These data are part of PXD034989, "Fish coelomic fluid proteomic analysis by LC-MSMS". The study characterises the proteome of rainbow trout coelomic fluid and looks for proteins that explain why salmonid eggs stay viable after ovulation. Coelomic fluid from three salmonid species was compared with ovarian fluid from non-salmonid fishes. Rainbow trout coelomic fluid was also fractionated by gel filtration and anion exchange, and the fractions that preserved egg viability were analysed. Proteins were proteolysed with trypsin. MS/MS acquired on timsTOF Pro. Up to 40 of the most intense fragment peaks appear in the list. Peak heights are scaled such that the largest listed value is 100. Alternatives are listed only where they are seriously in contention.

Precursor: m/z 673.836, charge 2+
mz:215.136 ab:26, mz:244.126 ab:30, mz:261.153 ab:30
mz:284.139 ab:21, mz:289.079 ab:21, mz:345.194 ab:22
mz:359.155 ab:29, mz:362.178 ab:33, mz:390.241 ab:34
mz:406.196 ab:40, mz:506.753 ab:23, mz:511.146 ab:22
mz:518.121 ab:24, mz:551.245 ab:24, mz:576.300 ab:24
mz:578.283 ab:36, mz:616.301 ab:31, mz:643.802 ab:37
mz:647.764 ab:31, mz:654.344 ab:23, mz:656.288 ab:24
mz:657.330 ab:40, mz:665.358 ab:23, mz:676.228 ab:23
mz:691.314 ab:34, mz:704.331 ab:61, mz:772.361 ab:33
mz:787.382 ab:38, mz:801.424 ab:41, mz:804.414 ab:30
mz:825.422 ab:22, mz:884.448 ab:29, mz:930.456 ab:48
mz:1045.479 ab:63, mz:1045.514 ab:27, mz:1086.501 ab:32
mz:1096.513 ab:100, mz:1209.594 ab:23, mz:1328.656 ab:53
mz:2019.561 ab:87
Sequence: HLEYIDLSDNK [0.99]
Matched intensity: 34% | Backbone bonds with an ion: 7 of 10 | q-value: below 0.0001 | Order not fixed by the main ion series: E3-Y4, S8-D9, N10-K11
Fragment assignments: {"1096.513": "y9", "406.196": "int. LEY", "787.382": "y7-NH3", "691.314": "y6", "362.178": "b3-H2O", "1086.501": "b9", "244.126": "y2-NH3", "261.153": "y2", "804.414": "y7", "359.155": "y3-NH3", "884.448": "b7", "576.300": "y5", "1209.594": "y10"}